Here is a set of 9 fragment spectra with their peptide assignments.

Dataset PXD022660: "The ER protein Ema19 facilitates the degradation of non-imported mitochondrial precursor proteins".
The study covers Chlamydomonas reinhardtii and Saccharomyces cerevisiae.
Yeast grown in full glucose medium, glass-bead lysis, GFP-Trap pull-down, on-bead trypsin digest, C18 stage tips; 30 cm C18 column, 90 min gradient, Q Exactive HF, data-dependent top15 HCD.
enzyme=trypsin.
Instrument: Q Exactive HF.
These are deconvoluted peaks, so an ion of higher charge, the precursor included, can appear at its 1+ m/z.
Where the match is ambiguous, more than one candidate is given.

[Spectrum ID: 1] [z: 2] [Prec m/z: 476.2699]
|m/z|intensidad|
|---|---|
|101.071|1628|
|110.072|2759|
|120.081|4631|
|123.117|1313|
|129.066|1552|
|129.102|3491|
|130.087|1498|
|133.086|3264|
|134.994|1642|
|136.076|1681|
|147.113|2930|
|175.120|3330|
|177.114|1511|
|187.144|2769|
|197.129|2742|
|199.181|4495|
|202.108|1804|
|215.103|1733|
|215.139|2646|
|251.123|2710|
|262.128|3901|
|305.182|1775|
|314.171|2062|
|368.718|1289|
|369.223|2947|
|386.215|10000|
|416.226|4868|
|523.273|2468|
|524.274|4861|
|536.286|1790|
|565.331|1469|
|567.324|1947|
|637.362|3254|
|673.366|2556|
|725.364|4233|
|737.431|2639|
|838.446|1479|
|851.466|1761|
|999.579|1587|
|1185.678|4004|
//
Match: ILC[Carbamidomethyl]FITGK (very strong)
Mods: carbamidomethylation on C3 | Precursor error: -0.7 ppm | Protein match: Chitobiosyldiphosphodolichol beta-mannosyltransferase (ALG1, P16661) | Organism: Saccharomyces cerevisiae
Peak assignments: Imm-F at 120.081 | y_1-H2O at 129.102 | y_1-NH3 at 130.087 | y_1 at 147.113 | a_2 at 199.181 | y_3 at 305.182 | y_5 at 565.331 | y_6 at 725.364 | y_7 at 838.446

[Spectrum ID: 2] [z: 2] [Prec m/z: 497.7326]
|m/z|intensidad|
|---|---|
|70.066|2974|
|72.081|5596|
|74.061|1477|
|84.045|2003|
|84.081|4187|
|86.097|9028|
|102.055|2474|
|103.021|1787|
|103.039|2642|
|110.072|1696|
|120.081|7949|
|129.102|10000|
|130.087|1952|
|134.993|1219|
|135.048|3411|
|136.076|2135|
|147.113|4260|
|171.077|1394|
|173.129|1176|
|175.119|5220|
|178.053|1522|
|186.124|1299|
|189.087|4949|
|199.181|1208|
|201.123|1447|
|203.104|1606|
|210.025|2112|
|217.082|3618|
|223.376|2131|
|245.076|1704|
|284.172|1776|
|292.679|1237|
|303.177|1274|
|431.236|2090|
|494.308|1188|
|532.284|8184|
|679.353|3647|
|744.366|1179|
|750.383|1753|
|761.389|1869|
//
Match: EDAFTQQR (very strong)
Mods: none | Precursor error: -0.9 ppm | Protein match: Phospholipid-transporting ATPase accessory subunit LEM3 (LEM3, P42838) | Organism: Saccharomyces cerevisiae
Peak assignments: Imm-T at 74.061 | Imm-E-H2O at 84.045 | a_1 at 102.055 | Imm-F at 120.081 | y_1 at 175.119 | a_2 at 217.082 | b_2 at 245.076 | y_2 at 303.177 | y_3 at 431.236 | y_4 at 532.284 | y_5 at 679.353 | y_6 at 750.383

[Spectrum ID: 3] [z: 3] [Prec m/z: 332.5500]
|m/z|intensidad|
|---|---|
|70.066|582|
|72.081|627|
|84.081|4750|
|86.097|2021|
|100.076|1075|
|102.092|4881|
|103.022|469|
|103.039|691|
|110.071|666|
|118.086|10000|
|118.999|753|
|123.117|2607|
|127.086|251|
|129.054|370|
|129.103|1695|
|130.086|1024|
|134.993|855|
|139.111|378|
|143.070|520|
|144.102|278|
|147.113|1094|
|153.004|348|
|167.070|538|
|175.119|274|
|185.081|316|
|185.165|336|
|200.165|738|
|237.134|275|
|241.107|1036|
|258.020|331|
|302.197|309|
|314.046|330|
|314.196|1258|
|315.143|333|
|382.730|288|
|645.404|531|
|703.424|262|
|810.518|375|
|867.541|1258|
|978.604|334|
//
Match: KGPVRLPTK (strong)
Mods: none | Precursor error: -0.6 ppm | Protein match: Small ribosomal subunit protein uS10 (RPS20, P38701) | Organism: Saccharomyces cerevisiae
Peak assignments: Imm-P at 70.066 | Imm-V at 72.081 | Imm-K-NH3 at 84.081 | Imm-L/I at 86.097 | y_1-H2O at 129.103 | y_1-NH3 at 130.086 | y_1 at 147.113 | y_7 at 810.518 | y_8 at 867.541

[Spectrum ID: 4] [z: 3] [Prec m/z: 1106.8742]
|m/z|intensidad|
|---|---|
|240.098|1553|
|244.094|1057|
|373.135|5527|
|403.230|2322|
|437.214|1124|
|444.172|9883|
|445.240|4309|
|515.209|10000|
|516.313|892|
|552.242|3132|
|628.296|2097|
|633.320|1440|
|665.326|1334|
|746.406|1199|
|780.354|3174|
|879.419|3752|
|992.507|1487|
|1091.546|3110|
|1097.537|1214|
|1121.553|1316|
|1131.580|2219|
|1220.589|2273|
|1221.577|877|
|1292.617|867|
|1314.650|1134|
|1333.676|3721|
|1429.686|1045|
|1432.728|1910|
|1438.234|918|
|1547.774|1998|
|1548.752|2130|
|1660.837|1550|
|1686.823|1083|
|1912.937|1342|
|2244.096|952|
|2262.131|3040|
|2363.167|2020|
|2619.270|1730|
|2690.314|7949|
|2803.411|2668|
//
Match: [Acetyl]-SQDAAIAEQTPVEHLSAVDSASHSVLSTPSNK (strong)
Mods: acetylation on the N-terminus | Precursor error: -0.1 ppm
Peak assignments: b_2-H2O at 240.098 | int. QD at 244.094 | b_3 at 373.135 | b_4 at 444.172 | y_4 at 445.240 | b_5 at 515.209 | b_6 at 628.296 | y_6 at 633.320 | y_7 at 746.406 | y_22 2+ at 1131.580 | y_13 at 1314.650 | y_14 at 1429.686 | y_28 2+ at 1438.234 | y_17 at 1686.823 | y_22-H2O at 2244.096 | y_22 at 2262.131 | y_23 at 2363.167

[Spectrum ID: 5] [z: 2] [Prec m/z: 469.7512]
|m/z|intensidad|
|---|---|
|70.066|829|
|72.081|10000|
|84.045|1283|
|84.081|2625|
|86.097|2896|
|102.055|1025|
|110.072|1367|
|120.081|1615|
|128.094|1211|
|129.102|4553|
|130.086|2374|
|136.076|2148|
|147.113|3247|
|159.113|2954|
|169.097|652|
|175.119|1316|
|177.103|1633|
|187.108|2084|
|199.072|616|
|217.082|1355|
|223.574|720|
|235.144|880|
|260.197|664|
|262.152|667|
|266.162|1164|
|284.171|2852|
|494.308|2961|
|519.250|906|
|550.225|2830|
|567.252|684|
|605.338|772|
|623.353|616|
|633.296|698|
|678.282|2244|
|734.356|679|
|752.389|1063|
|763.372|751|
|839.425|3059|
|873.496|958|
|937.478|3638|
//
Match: VSEEPIHK (very strong)
Mods: none | Precursor error: +1.0 ppm | Protein match: Eukaryotic translation initiation factor 3 subunit I (TIF34, P40217) | Organism: Saccharomyces cerevisiae
Peak assignments: Imm-P at 70.066 | Imm-V at 72.081 | Imm-E-H2O at 84.045 | Imm-K-NH3 at 84.081 | Imm-L/I at 86.097 | Imm-E at 102.055 | Imm-H at 110.072 | y_1-H2O at 129.102 | y_1-NH3 at 130.086 | y_1 at 147.113 | a_2 at 159.113 | b_2-H2O at 169.097 | b_2 at 187.108 | int. SE-H2O at 199.072 | int. SE at 217.082 | y_2-H2O at 266.162 | y_2 at 284.171 | y_4 at 494.308 | y_5-H2O at 605.338 | y_5 at 623.353 | y_6 at 752.389 | y_7 at 839.425

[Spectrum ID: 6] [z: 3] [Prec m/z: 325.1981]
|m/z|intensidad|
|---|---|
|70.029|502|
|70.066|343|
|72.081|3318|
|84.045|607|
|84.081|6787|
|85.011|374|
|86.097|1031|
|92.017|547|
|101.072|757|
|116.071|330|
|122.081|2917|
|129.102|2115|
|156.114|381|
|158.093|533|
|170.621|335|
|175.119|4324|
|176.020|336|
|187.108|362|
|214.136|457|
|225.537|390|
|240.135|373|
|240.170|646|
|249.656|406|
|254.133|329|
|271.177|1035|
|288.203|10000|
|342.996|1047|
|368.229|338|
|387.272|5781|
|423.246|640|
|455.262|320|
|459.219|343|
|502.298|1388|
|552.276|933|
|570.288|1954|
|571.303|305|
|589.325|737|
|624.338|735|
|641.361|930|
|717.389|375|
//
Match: KKQSDVLR (very strong)
Mods: none | Precursor error: +0.9 ppm
Peak assignments: Imm-V at 72.081 | Imm-Q-NH3 at 84.045 | Imm-K-NH3 at 84.081 | Imm-L/I at 86.097 | Imm-Q at 101.072 | b_2 2+ at 129.102 | y_1-NH3 at 158.093 | y_1 at 175.119 | b_2-NH3 at 240.170 | y_2-NH3 at 271.177 | y_2 at 288.203 | b_3-NH3 at 368.229 | y_3 at 387.272 | y_7 2+ at 423.246 | b_4-NH3 at 455.262 | int. KQSD at 459.219 | y_4 at 502.298 | b_5-NH3 at 570.288 | y_5 at 589.325 | y_6 at 717.389

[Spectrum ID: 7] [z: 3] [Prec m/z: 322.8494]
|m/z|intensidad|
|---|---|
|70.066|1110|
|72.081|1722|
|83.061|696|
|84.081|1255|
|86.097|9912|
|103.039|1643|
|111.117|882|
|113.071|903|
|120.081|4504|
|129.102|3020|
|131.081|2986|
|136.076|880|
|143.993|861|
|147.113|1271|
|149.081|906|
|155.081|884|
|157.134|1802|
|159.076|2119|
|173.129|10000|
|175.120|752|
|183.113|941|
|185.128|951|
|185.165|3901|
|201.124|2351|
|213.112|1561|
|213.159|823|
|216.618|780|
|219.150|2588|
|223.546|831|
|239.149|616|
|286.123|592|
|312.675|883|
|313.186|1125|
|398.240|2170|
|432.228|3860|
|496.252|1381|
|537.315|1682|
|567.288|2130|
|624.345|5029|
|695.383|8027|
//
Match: ASIASSFRK (very strong)
Mods: none | Precursor error: -3.2 ppm | Protein match: Sphingolipid long chain base-responsive protein LSP1 (LSP1, Q12230) | Organism: Saccharomyces cerevisiae
Peak assignments: Imm-K-NH3 at 84.081 | Imm-L/I at 86.097 | Imm-F at 120.081 | y_1-H2O at 129.102 | a_2 at 131.081 | y_1 at 147.113 | int. IA-CO at 157.134 | b_2 at 159.076 | int. SI-CO at 173.129 | int. SI-H2O at 183.113 | int. IA at 185.128 | int. SI at 201.124 | y_5 2+ at 312.675 | y_4 at 537.315 | y_5 at 624.345 | y_6 at 695.383

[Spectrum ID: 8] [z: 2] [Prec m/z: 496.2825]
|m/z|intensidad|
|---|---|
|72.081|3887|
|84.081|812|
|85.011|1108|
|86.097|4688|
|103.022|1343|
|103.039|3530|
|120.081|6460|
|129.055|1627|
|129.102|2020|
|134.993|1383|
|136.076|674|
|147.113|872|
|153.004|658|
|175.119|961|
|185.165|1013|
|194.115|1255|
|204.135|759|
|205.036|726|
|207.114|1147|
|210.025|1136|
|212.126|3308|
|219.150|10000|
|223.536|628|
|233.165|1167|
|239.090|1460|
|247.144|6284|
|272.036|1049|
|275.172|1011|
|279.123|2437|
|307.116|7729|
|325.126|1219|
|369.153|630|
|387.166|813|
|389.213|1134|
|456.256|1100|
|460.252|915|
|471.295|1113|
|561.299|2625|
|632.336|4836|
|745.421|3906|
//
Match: VFIATANAGK (very strong)
Mods: none | Precursor error: +0.6 ppm | Protein match: Antiviral protein SKI8 (SKI8, Q02793) | Organism: Saccharomyces cerevisiae
Peak assignments: Imm-V at 72.081 | Imm-K-NH3 at 84.081 | Imm-L/I at 86.097 | Imm-F at 120.081 | y_1-H2O at 129.102 | y_1 at 147.113 | y_2 at 204.135 | a_2 at 219.150 | b_2 at 247.144 | y_3 at 275.172 | y_4 at 389.213 | y_5 at 460.252 | y_6 at 561.299 | y_7 at 632.336 | y_8 at 745.421

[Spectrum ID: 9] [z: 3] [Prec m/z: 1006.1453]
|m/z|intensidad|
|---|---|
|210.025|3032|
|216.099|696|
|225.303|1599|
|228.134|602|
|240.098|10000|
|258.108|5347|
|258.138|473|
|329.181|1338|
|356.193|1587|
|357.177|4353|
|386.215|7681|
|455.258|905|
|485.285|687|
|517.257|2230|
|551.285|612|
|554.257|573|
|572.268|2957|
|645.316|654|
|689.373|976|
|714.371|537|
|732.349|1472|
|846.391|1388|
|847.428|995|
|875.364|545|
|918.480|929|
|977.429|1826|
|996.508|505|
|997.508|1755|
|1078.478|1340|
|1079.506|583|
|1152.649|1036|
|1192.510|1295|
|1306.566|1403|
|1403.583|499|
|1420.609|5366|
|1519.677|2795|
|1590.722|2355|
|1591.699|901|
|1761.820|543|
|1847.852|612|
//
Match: [Acetyl]-SQVQSPLTATNSGLAVNNNTMNSQMPNR (very strong)
Mods: acetylation on the N-terminus | Precursor error: +0.1 ppm | Protein match: Casein kinase I homolog 2 (YCK2, P23292) | Organism: Saccharomyces cerevisiae
Peak assignments: int. QS at 216.099 | int. QV at 228.134 | b_2-H2O at 240.098 | b_2 at 258.108 | a_3 at 329.181 | int. QVQ at 356.193 | b_3 at 357.177 | y_3 at 386.215 | y_4 at 517.257 | b_5-H2O at 554.257 | b_5 at 572.268 | y_5 at 645.316 | y_6 at 732.349 | y_7 at 846.391 | y_8 at 977.429 | y_9 at 1078.478 | y_11 at 1306.566 | y_12-NH3 at 1403.583 | y_12 at 1420.609 | y_13 at 1519.677 | y_14 at 1590.722 | y_17 at 1847.852